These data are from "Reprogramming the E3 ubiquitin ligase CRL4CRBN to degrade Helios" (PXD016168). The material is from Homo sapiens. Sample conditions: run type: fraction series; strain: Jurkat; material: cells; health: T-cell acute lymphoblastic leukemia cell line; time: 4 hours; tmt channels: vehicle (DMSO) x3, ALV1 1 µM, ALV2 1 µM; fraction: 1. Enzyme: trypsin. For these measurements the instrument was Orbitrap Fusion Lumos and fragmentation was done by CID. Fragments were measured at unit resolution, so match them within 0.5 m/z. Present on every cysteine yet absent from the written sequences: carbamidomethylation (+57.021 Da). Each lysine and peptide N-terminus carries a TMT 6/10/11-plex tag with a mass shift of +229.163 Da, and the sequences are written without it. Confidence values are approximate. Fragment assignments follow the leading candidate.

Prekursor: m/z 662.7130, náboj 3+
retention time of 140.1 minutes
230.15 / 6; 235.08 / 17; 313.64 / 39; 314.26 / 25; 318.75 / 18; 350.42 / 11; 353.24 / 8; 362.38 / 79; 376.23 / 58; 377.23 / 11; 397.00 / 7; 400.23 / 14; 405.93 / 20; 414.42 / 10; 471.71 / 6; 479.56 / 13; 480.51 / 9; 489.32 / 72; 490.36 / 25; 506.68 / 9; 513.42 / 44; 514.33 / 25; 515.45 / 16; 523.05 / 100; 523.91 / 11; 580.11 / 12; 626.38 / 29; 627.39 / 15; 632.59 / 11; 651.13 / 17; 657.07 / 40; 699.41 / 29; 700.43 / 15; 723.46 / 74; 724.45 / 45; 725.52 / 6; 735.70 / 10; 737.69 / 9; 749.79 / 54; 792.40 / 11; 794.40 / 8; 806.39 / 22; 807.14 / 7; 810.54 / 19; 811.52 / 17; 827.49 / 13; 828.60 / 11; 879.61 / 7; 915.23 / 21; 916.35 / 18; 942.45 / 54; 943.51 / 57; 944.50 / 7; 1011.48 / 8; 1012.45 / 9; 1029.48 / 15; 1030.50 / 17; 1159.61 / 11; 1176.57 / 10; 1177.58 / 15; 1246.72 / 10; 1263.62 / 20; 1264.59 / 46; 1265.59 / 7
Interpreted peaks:
- y3²⁺, 313.64
- y4²⁺, 362.38
- y1, 376.23
- y1 13C, 377.23
- b2, 400.23
- y5²⁺, 405.93
- b5²⁺, 414.42
- b6²⁺, 471.71
- y6²⁺, 479.56
- y2, 489.32
- y2 13C, 490.36
- b3, 513.42
- y7²⁺, 523.05
- y3, 626.38
- y3 13C, 627.39
- b9²⁺, 632.59
- p-H2O³⁺, 657.07
- b4, 699.41
- b4 13C, 700.43
- y4, 723.46
- y4 13C, 724.45
- y10²⁺, 737.69
- b11²⁺, 749.79
- y11²⁺, 794.40
- b12²⁺, 806.39
- y5, 810.54
- b5, 827.49
- b6, 942.45
- b7-H2O, 1011.48
- b7-NH3, 1012.45
- b7, 1029.48
- y8, 1159.61
- b8, 1176.57
- b9, 1263.62
Top hit: AVLWQDSFSPHLK
Probability: 99%
Precursor error: +1.6 ppm
Explained intensity: 69%
Cleavages seen: 11 of 12
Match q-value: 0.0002
Protein: Pumilio homolog 1 (PUM1, Q14671)
Residues: 11-23
Protein's organism: Homo sapiens
Neutral mass: 1985.117 Da
Order not fixed by the main ion series: A1-V2